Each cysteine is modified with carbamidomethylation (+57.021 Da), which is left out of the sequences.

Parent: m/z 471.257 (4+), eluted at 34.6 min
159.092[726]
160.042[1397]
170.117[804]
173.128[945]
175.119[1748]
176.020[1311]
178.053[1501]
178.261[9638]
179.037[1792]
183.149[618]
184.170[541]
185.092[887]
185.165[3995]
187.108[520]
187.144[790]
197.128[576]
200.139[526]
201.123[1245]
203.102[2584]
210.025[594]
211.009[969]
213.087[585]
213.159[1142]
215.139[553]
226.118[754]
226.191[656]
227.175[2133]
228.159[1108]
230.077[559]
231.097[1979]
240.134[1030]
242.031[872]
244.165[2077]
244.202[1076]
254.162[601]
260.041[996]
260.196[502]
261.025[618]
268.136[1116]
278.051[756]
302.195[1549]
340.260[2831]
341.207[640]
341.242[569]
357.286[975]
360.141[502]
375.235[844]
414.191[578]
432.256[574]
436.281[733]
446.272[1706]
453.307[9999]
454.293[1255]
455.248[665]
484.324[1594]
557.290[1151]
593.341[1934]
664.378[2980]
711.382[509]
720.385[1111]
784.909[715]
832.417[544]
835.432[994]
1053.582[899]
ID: VITEEEKNFKAFASLR (confidence 99%)
Theoretical neutral mass: 1880.9996 Da
Explained intensity: 23%
Backbone bonds with an ion: 9 of 15
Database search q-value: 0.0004
Taxon: Homo sapiens
Stretches of unproven order: V1-I2, E5-K7, N8-K10, S14-L15
Fragment matches: y1 at 175.119, a2 at 185.165, b2 at 213.159, internal-TEE at 360.141, y3 at 375.235, y4 at 446.272, y14³⁺ at 557.290, y5 at 593.341, y6 at 664.378, y12-H2O²⁺ at 711.382, y12²⁺ at 720.385, y13²⁺ at 784.909, y14²⁺ at 835.432, y9 at 1053.582

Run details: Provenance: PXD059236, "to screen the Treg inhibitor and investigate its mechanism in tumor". The sample derives from Homo sapiens. Sample details: strain: HEK293T expressing RUNX1-Clu-Myc; genotype: overexpression of RUNX1-Clu-Myc; treatment: MG132 then Lanatoside C; dose: MG132 5 µM; time: MG132 1 h, then Lanatoside C 6 h. enzyme=trypsin. Acquisition: HCD on Orbitrap Fusion Lumos.